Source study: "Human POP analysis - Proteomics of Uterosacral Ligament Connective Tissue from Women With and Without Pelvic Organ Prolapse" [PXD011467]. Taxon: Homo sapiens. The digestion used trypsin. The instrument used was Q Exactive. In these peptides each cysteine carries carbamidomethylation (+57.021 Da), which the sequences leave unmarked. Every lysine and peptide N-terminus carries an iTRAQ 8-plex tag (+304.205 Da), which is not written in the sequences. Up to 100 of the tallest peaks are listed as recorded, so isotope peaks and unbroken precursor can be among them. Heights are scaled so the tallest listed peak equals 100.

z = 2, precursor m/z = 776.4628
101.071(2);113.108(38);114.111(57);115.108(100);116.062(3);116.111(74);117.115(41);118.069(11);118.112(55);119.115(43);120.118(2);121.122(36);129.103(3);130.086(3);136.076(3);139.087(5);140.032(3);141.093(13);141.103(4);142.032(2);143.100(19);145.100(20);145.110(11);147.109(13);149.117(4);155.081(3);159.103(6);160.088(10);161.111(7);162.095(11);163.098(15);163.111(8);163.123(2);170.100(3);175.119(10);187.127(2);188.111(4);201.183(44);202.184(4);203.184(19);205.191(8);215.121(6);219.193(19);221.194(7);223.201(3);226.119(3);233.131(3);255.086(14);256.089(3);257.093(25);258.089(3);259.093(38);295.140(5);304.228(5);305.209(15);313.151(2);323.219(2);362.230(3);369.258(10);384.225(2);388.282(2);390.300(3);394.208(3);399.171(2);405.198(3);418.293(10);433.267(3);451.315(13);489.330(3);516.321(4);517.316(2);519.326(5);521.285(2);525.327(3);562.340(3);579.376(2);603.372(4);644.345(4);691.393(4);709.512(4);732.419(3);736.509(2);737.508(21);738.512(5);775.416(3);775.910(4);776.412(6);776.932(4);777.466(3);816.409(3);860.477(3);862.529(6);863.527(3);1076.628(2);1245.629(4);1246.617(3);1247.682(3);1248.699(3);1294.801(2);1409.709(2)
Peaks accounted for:
101.071,Q immonium
113.108,tag reporter
114.111,tag reporter
115.108,tag reporter
116.111,tag reporter
117.115,tag reporter
118.112,tag reporter
119.115,tag reporter
120.118,tag reporter
121.122,tag reporter
305.209,tag ion
390.300,a1+
418.293,b1+
451.315,y1+
489.330,b2+
562.340,y2-NH3+
579.376,y2+
603.372,b3+
732.419,b4+
860.477,b5+
Peptide: LANEQIQK
Probability correct: 0.90
Formula: C54[13C]14H118N18[15N]2O20
Error: -8.4 ppm
Share of listed intensity explained: 48%
Cleavages seen: 7 of 7
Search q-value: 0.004
Protein: Anthrax toxin receptor 2 (ANTXR2, P58335)
Location: 126-133
Species: Homo sapiens
Order taken from the database: none